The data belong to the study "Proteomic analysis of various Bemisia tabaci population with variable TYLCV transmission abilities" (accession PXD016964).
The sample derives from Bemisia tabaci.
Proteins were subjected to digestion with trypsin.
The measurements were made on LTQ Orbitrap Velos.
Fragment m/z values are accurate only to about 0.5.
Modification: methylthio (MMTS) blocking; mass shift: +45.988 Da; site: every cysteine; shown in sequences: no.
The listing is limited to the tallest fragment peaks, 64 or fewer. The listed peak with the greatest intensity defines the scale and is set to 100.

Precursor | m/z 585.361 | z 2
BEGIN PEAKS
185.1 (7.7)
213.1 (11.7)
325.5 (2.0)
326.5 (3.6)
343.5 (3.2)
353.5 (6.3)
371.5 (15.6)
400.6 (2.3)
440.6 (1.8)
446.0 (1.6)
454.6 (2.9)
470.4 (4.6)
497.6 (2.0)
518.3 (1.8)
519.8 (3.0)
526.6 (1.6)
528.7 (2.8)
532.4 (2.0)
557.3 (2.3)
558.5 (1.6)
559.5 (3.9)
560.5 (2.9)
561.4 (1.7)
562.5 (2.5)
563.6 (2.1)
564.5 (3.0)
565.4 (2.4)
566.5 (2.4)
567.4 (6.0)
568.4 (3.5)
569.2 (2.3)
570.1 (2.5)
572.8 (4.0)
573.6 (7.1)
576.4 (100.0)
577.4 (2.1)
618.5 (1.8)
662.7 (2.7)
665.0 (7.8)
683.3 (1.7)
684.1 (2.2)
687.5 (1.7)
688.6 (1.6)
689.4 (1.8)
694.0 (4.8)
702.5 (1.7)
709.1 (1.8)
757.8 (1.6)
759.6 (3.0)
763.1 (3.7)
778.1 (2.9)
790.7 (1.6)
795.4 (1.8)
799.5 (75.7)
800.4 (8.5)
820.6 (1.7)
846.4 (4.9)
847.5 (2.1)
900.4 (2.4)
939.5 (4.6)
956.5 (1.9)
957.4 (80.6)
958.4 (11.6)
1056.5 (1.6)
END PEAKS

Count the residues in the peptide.
It contains 11 residues.

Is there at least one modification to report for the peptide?
Modifications to report: none.

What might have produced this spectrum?
IVGTPISELLK
Estimated confidence: 99%

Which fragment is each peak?
precursor-H2O^2 (576.4), y9 (957.4), y7 (799.5), b4 (371.5), b2 (213.1), y9 isotope (958.4), y7 isotope (800.4), a2 (185.1), y9-H2O (939.5), y8 (900.4)

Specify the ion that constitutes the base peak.
The ion observed at m/z 576.4 is precursor-H2O^2. It represents the whole peptide after loss of water.

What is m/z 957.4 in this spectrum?
The ion y9 accounts for m/z 957.4: the last 9 residues (GTPISELLK), charge 1+.